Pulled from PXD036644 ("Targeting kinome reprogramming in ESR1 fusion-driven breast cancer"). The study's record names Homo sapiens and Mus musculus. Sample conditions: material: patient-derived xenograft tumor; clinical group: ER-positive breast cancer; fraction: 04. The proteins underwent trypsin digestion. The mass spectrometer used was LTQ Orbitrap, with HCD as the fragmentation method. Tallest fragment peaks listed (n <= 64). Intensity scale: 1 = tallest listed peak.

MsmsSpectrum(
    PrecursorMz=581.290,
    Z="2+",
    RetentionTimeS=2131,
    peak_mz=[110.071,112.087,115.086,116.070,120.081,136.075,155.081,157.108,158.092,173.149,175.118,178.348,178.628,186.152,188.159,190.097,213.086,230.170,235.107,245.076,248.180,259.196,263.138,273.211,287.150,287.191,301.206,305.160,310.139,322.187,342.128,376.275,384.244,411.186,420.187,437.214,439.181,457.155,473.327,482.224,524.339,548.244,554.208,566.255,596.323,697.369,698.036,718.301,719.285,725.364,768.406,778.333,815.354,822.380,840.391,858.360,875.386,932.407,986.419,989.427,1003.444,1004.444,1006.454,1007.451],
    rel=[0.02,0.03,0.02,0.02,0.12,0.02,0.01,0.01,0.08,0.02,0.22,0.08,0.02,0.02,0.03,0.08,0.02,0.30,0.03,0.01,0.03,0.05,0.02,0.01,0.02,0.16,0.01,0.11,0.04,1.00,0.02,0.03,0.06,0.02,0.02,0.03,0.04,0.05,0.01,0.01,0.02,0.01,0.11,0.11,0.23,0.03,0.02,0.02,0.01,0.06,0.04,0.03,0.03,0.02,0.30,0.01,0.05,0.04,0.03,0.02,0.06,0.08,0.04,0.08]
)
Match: (tmt)-GPPDEDFR, probability 0.99
Modified residues: a TMT 6/10/11-plex tag on the N-terminus; Formula: C48[13C]4H77N12[15N]O17; Monoisotopic mass: 1160.5665 Da; Share of listed intensity explained: 76%; Backbone bonds with an ion: 6 of 7; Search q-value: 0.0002; Protein's organism: Homo sapiens; Precursor neutral mass: 1160.565 Da
Fragment ions: 175.12: y1 | 322.19: y2 | 437.21: y3 | 566.26: y4 | 778.33: y6 | 875.39: y7 | 287.19: b1 | 384.24: b2 | 596.32: b4 | 725.36: b5 | 840.39: b6 | 157.11: y1-H2O | 158.09: y1-NH3 | 305.16: y2-NH3 | 420.19: y3-NH3 | 548.24: y4-H2O | 858.36: y7-NH3 | 822.38: b6-H2O | 259.20: a1 | 697.37: a5 | 213.09: PD internal | 245.08: DE internal | 310.14: PPD internal | 342.13: PDE internal | 439.18: PPDE internal | 457.16: PDED internal | 554.21: PPDED internal | 112.09: R-NH3 immonium | 120.08: F immonium | 230.17: cleaved tag